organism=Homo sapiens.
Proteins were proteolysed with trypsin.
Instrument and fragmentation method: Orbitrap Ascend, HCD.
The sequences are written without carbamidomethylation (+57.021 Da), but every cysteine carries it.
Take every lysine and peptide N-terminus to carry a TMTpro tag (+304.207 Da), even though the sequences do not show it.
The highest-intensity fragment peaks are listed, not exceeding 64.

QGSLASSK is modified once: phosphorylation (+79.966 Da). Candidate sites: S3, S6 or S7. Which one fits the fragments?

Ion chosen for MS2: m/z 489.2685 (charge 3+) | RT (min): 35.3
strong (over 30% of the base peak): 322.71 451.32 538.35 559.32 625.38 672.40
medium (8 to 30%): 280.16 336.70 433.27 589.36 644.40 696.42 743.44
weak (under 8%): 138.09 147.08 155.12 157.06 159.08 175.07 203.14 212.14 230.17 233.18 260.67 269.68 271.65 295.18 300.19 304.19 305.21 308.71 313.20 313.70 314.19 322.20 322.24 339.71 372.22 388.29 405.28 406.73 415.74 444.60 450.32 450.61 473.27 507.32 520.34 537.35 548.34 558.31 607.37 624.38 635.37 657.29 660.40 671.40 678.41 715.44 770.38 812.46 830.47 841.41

Site: S3. Peptide: QGS(ph)LASSK. With the modification on S3 there is a fit to y3 at 625.38, y4 at 696.42 and b5 at 841.41; with it on S6 there is not. S3, not S7, is consistent with y2 at 538.35, y3 at 625.38 and y4 at 696.42.

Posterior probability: 99%
Peak annotations:
SS-28 internal	147.08
SS-18 internal	157.06
AS internal	159.08
SS internal	175.07
y2-18^2+	260.67
y2^2+	269.68
y3-18^2+	304.19
whole tag	305.21
y3^2+	313.20
y4-18^2+	339.71
a1	405.28
b1	433.27
y1	451.32
b2-17	473.27
y2-18	520.34
y2	538.35
b3-98	559.32
y3-18	607.37
y3	625.38
b3	657.29
b4-98	672.40
y4-18	678.41
y4	696.42
b5-98	743.44
b4	770.38
b6-98	830.47
b5	841.41